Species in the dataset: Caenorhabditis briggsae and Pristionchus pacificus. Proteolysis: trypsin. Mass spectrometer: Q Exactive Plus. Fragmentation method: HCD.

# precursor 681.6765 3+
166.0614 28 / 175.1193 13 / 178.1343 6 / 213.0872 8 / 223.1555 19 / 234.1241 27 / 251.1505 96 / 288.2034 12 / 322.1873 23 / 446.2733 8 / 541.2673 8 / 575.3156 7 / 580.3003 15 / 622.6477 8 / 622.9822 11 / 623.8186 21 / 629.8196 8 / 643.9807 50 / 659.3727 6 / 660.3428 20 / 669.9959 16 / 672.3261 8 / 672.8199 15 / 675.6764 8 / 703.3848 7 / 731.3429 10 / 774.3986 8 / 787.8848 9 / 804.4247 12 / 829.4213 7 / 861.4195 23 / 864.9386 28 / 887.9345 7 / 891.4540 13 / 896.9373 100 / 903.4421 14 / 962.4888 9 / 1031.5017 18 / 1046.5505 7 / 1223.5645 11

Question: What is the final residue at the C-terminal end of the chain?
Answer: R (arginine).

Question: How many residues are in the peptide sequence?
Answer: 19 amino acid residues.

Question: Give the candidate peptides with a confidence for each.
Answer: LHAFITHGGM[Oxidation]ASTQETAVR [confident]

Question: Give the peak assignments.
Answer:
* 175.1193 = y1+
* 446.2733 = y4+
* 575.3156 = y5+
* 804.4247 = y7+
* 891.4540 = y8+
* 962.4888 = y9+
* 1223.5645 = y12+
* 731.3429 = y14++
* 787.8848 = y15++
* 861.4195 = y16++
* 896.9373 = y17++
* 643.9807 = y18+++
* 251.1505 = b2+
* 322.1873 = b3+
* 541.2673 = b10++
* 829.4213 = y16-CH4SO++
* 864.9386 = y17-CH4SO++
* 887.9345 = y17-H2O++
* 223.1555 = a2+
* 660.3428 = parent-CH4SO+++
* 675.6764 = parent-H2O+++